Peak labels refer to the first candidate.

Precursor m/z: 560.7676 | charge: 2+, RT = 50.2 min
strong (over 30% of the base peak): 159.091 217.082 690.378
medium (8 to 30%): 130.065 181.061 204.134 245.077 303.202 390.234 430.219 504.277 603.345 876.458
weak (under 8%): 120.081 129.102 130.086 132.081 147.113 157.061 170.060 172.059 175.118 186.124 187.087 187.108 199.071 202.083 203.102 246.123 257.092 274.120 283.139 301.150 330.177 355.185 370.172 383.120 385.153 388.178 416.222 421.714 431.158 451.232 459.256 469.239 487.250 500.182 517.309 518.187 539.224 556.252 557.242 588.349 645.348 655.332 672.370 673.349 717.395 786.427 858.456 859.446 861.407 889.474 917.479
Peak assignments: 147.11 y1 +K, 204.13 y2 +G, 303.20 y3 +V, 390.23 y4 +S, 504.28 y5 +N, 603.35 y6 +V, 690.38 y7 +S, 876.46 y8 +W, 245.08 b2 +DE, 431.16 b3 +W, 518.19 b4 +S, 129.10 y1-H2O, 130.09 y1-NH3, 186.12 y2-H2O, 187.11 y2-NH3, 487.25 y5-NH3, 672.37 y7-H2O, 673.35 y7-NH3, 430.22 y8-NH3 2+, 500.18 b4-H2O, 217.08 a2, 202.08 internal-NS, 246.12 internal-WS-CO, 274.12 internal-WS, 283.14 internal-SVN-H2O, 301.15 internal-SVN, 159.09 imm(W)
Proposed peptides:
  DEWSVNSVGK | 99%
Formula: C48H73N13O18
Calculated monoisotopic mass: 1119.5197 Da
Precursor mass error: +0.9 ppm
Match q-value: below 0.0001
Observed mass: 1119.521 Da
Specificity: one end was not made by the enzyme
Stretches of unproven order: D1-E2

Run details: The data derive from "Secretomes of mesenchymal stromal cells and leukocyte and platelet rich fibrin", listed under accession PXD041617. The sample was taken from Homo sapiens. Conditions of this sample: material: L-PRF conditioned medium; extract: conditioned medium, 3 kDa ultrafiltration. Peptides were generated by digestion with trypsin. Acquisition: HCD on LTQ Orbitrap Elite.